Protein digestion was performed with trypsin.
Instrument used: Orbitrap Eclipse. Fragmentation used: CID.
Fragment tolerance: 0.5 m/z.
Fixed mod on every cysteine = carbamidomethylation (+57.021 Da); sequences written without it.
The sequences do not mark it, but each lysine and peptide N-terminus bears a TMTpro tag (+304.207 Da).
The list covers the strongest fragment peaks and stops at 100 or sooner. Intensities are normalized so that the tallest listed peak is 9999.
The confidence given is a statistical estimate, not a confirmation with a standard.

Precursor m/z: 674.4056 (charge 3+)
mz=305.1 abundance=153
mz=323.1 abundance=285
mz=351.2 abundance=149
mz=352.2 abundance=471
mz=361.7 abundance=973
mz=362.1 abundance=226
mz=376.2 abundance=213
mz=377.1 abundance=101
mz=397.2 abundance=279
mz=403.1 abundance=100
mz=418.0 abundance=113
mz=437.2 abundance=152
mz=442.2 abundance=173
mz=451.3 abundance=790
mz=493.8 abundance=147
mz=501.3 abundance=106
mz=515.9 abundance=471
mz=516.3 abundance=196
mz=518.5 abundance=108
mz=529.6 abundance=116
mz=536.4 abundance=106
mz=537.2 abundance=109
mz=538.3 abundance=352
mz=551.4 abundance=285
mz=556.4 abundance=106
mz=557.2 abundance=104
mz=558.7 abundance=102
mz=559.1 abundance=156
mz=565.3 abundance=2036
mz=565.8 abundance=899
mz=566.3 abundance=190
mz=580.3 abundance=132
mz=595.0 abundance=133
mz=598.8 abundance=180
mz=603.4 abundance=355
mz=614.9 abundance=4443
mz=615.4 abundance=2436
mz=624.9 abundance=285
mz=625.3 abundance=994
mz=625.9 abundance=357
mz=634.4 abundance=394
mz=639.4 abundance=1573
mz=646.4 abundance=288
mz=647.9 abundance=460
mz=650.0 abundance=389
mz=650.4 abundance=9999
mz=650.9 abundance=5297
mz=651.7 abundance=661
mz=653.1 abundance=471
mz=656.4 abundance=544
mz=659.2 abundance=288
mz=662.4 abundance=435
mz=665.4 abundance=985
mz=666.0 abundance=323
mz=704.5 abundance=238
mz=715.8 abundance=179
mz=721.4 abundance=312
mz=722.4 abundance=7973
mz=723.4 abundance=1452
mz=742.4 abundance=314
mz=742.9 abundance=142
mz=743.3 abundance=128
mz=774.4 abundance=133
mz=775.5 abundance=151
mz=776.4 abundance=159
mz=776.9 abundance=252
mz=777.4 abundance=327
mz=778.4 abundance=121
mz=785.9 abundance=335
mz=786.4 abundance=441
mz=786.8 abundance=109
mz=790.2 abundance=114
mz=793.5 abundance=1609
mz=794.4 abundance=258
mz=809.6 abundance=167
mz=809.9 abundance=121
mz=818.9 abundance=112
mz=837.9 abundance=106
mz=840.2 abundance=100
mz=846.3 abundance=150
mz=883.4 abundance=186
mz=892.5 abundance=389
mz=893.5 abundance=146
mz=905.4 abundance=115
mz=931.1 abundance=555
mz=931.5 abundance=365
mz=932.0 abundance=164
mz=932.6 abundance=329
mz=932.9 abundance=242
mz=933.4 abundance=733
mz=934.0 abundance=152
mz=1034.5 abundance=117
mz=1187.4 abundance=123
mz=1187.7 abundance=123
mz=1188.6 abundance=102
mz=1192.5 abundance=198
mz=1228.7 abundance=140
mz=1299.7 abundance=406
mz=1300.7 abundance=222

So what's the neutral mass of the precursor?
2020.195 Da, i.e. (m/z − 1.00728) × 3.

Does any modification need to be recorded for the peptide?
Modifications to report: none.

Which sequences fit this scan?
HGLATVFVVAPSSK
P(correct): 0.99

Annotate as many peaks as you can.
y1+ (451.3); y2+ (538.3); y3+ (625.3); y4+ (722.4); y4++ (361.7); y5+ (793.5); y5++ (397.2); y6+ (892.5); b7++ (515.9); b8++ (565.3); b9++ (614.9); b10+ (1299.7); b10++ (650.4); b12++ (742.4); b13++ (785.9); y4-H2O+ (704.5); b4-H2O+ (665.4); b13-H2O++ (776.9); y4+ iso1 (723.4); y5+ iso1 (794.4); y6+ iso1 (893.5); b10+ iso1 (1300.7)